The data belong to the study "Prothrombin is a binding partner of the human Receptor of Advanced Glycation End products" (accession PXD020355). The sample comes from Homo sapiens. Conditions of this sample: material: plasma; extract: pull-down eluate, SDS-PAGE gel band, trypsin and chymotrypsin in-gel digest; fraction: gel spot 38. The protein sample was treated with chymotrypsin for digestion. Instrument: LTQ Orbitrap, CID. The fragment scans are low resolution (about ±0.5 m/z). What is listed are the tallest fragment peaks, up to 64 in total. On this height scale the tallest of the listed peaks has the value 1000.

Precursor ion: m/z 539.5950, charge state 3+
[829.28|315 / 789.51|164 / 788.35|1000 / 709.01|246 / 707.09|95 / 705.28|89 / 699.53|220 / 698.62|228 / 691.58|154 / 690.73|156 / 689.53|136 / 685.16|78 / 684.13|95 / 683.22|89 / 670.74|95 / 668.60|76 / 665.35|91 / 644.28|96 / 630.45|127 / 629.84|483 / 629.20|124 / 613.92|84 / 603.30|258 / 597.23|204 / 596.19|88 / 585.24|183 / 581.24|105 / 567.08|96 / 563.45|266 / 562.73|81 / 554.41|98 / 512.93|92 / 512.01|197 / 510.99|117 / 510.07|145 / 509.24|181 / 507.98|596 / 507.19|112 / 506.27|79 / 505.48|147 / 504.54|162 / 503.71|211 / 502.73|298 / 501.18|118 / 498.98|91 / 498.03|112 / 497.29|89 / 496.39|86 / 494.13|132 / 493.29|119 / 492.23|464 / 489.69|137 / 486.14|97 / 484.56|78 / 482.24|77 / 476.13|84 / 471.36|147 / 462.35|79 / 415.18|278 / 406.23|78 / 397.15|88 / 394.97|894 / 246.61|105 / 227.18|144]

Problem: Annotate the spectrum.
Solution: 492.23 y4; 788.35 y7; 507.98 y9^2; 581.24 y10^2; 629.84 y11^2; 665.35 y12^2; 709.01 y13^2; 603.30 b6; 829.28 b8; 415.18 b8^2; 585.24 b6-18; 406.23 b8-18^2; 394.97 y7^2 or y3; 563.45 b11^2 or y5; 493.29 y4 iso1; 789.51 y7 iso1

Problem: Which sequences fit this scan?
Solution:
* VTSAPM[Oxidation]PEPQAPGRY (99%)

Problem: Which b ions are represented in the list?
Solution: b6 and b8.

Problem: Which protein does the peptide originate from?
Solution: Immunoglobulin heavy constant mu (IGHM, P01871), residues 378 to 392; the same sequence is also encoded elsewhere (other genes: 1).

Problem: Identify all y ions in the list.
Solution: y4, y7, y9, y10, y11, y12 and y13.

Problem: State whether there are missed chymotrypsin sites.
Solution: None.